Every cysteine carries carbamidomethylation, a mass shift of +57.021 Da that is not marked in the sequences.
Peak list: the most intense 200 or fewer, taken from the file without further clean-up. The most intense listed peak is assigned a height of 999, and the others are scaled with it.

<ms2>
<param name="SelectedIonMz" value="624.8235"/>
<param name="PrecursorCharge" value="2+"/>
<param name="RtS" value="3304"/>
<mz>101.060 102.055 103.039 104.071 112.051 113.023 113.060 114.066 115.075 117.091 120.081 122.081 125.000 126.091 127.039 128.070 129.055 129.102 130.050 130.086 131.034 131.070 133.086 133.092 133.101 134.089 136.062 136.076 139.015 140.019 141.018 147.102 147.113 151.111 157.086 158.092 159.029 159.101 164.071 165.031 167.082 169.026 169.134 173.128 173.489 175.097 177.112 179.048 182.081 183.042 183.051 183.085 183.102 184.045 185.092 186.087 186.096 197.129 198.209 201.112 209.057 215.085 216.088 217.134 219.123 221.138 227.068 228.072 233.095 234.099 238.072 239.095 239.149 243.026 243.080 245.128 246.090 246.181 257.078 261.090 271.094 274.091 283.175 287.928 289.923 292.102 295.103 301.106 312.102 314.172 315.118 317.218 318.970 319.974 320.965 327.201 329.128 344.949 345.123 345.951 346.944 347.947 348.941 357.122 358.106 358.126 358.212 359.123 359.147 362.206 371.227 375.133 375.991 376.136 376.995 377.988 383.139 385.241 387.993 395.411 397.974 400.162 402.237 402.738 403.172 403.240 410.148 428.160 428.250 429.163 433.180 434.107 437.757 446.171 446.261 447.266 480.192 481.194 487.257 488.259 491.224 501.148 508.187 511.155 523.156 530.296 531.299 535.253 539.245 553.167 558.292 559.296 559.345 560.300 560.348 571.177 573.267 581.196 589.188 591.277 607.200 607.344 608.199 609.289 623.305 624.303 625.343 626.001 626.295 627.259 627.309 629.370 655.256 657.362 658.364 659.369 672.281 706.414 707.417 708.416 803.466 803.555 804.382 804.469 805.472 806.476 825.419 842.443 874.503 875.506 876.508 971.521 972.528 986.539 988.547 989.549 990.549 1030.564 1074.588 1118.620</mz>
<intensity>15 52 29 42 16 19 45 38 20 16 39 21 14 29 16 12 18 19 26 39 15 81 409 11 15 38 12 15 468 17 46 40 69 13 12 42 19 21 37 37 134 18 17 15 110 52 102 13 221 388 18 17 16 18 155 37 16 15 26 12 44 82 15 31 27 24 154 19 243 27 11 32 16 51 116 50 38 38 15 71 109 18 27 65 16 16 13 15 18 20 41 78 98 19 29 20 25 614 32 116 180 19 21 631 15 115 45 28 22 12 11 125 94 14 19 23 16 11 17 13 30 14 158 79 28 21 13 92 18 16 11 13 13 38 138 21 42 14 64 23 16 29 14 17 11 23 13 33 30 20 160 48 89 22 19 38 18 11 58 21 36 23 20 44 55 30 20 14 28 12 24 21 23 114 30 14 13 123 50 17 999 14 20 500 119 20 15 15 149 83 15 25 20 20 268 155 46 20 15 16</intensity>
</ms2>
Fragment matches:
y7: 803.466
b3-H2O: 357.122
y7 iso1: 804.469
y9: 988.547
a2: 233.095
int. PFIEA: 558.292
y7++: 402.237
y9 iso1: 989.549
y8: 874.503
y4: 446.261
b3: 375.133
y6: 706.414
y7 iso2: 805.472
b2-H2O: 243.080
b3-H2O iso1: 358.126
int. PFIEAV: 657.362
b4-H2O: 428.160
y5: 559.345
y8 iso1: 875.506
y7++ iso1: 402.738
y3: 317.218
b2: 261.090
y1: 147.113
int. PFIE: 487.257
a1: 102.055
y6 iso1: 707.417
int. PFIEA iso1: 559.296
y9 iso2: 990.549
int. PFI: 358.212
y1-NH3: 130.086
imm. F: 120.081
b4: 446.171
y2: 246.181
int. PFIEAV iso1: 658.364
a2 iso1: 234.099
y9-NH3: 971.521
int. PFIE iso1: 488.259
int. PFIEA iso2: 560.300
y4 iso1: 447.266
y7++ iso2: 403.240
int. IEA: 314.172
y7 iso3: 806.476
y9-NH3 iso1: 972.528
y1-H2O: 129.102
y5 iso1: 560.348
y4-H2O: 428.250
y6 iso2: 708.416
b4-H2O iso1: 429.163
b3-NH3: 358.106
y8 iso2: 876.508
b3 iso1: 376.136
int. PFIEAV iso2: 659.369
b6-H2O: 672.281
y8++: 437.757
Interpretation: EMNAPFIEAVK
Est. probability: 90%
Mods: none
Calculated monoisotopic mass: 1247.6220 Da
Error: +8.4 ppm
Matched intensity: 46%
Order not fixed by the main ion series: E1-M2

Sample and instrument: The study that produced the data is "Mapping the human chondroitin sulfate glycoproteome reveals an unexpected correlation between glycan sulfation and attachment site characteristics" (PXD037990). The sample: organism: Homo sapiens; material: urine; clinical group: healthy; extract: strong anion exchange enriched chondroitin sulfate glycopeptides. Digestion was done with trypsin. MS2 spectra: HCD, acquired on Orbitrap Fusion.